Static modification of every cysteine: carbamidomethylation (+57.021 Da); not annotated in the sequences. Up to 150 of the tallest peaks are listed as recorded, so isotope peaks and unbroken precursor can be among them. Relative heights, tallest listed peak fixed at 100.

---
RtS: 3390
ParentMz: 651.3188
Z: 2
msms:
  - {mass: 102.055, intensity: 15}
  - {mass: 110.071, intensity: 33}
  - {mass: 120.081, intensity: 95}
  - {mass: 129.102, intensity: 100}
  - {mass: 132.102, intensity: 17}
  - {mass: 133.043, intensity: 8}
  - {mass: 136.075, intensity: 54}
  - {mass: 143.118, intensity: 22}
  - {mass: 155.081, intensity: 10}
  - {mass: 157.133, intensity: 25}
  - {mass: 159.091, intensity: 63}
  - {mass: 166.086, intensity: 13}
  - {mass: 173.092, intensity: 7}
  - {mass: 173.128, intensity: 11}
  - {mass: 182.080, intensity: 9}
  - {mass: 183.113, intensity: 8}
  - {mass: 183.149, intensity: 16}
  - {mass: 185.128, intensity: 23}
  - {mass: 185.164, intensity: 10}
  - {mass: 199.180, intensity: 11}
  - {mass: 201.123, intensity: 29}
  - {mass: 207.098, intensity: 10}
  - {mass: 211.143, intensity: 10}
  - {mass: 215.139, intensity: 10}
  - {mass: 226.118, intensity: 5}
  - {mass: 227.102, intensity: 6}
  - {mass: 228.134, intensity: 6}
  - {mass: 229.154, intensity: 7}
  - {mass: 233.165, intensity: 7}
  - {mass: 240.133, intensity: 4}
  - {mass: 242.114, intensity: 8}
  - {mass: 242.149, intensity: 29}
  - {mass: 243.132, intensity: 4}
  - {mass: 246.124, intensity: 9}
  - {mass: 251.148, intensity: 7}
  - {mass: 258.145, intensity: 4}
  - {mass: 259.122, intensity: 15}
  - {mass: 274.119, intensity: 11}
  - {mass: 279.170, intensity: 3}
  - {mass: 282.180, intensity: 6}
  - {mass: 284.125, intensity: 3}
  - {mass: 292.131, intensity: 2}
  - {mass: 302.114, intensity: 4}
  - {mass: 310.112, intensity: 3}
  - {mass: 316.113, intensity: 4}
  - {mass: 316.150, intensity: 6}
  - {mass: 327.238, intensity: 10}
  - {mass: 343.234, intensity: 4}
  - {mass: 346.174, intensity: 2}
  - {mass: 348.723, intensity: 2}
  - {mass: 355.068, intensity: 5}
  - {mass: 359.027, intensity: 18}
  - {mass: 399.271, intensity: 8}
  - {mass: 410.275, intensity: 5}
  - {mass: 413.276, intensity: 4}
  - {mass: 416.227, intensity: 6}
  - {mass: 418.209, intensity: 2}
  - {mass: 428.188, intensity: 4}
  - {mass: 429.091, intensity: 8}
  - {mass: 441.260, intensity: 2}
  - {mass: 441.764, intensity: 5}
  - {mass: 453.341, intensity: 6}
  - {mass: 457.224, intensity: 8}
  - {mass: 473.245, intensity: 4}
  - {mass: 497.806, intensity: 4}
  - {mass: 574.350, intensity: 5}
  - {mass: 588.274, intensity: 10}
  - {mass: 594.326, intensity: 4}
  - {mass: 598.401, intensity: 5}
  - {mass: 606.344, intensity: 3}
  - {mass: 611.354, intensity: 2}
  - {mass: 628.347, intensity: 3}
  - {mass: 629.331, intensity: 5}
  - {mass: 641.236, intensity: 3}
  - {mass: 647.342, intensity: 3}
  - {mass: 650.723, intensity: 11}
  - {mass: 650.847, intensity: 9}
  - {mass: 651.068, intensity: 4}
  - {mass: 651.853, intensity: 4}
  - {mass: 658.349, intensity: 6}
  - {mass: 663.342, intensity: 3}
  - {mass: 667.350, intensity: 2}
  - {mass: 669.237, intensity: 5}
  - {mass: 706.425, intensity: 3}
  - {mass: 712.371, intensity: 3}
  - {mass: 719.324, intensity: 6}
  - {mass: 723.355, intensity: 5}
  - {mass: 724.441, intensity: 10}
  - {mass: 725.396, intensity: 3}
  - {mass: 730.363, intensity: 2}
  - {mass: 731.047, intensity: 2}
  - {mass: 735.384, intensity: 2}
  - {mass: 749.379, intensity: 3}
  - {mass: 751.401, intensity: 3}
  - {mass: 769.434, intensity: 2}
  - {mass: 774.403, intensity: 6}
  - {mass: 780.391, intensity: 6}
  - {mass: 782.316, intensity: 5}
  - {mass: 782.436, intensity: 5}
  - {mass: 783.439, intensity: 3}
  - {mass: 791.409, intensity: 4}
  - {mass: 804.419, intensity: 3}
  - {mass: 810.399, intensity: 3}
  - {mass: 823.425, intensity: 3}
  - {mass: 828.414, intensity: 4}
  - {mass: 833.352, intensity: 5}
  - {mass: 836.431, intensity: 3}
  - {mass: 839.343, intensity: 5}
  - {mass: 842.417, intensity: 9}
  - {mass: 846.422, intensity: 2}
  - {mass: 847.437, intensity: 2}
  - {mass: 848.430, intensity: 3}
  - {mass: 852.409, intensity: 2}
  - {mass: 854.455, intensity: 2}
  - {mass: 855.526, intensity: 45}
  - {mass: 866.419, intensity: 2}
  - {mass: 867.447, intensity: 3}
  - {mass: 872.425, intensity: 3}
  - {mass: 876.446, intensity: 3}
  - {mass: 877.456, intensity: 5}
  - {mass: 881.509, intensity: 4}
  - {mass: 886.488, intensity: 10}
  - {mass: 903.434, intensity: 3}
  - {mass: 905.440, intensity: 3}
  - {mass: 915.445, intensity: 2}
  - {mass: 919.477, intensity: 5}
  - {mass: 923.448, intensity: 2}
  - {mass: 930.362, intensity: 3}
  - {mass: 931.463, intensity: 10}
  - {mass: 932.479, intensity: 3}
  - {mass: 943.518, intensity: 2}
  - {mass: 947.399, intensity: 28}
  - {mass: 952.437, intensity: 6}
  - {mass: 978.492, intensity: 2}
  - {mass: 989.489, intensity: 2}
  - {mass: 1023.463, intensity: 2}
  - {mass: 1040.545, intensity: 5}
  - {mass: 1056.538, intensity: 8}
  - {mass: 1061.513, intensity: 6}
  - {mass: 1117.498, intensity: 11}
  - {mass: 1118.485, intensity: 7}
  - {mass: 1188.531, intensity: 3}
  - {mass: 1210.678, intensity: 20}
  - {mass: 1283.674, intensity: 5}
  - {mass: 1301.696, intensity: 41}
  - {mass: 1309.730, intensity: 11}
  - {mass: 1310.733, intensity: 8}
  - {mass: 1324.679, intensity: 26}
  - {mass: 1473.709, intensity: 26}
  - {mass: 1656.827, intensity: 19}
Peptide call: IAGINNMDGHLF
Assignment confidence: confident
Mods: none
Theoretical neutral mass: 1300.6234 Da
Share of listed intensity explained: 21%
Bond coverage: 11 of 11
Species: Mus musculus
Residues whose order the peaks leave open: none
Fragment annotation: 120.08 -> immonium F | 110.07 -> immonium H | 242.15 -> b3+ | 947.40 -> y8+ | 157.13 -> a2+ | 185.13 -> b2+ | 166.09 -> y1+ | 1117.50 -> y10+ | 588.27 -> y5+ | 416.23 -> y3+ | 719.32 -> y6+ | 833.35 -> y7+ | 473.25 -> y4+ | 310.11 -> int. DGH | 930.36 -> y8-NH3+ | 279.17 -> y2+ | 1188.53 -> y11+ | 1023.46 -> b10+

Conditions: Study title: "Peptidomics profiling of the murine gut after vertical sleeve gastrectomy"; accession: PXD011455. Origin (species): Mus musculus. Recorded for this sample: extract: 80% acetonitrile supernatant, HLB solid phase extraction, reduced and alkylated peptides. Proteolytic digestion was not part of the sample preparation. Instrument for these spectra: Q Exactive.